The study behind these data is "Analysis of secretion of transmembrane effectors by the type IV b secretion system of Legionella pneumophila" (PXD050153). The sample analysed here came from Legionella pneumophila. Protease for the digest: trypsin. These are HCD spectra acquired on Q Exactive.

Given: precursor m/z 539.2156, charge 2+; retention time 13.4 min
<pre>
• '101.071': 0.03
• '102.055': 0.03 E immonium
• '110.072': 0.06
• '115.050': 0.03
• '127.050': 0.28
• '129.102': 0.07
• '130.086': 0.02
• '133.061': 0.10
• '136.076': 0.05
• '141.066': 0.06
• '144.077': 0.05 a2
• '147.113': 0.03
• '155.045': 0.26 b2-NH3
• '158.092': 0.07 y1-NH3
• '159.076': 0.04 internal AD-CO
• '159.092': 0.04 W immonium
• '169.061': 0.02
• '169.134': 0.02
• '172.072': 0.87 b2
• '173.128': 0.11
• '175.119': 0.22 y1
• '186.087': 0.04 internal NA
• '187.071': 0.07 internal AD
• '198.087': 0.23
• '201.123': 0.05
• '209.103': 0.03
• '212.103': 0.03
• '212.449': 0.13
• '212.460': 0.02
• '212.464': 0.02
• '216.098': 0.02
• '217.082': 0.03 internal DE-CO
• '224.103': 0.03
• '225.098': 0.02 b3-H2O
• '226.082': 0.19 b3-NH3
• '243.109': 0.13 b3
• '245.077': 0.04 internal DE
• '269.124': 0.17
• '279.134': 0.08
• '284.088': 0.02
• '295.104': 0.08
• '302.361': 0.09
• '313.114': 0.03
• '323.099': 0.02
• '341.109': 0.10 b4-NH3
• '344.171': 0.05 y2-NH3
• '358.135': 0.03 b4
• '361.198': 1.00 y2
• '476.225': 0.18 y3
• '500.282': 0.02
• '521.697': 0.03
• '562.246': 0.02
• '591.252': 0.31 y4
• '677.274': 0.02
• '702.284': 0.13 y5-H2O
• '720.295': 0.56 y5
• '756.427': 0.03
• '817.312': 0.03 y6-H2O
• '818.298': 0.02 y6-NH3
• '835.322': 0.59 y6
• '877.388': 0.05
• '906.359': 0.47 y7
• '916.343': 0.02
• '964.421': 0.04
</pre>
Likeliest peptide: GNADEDDWR (99%)
Molecular formula: C43H60N14O19 | Calculated monoisotopic mass: 1076.4159 Da | Precursor error: +0.7 ppm | Share of listed intensity explained: 72% | Cleavages seen: 7 of 8 | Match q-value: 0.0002 | Species: Legionella pneumophila | Observed mass: 1076.417 Da | Termini: one end was not made by the enzyme | Residues the ladder does not order: G1-N2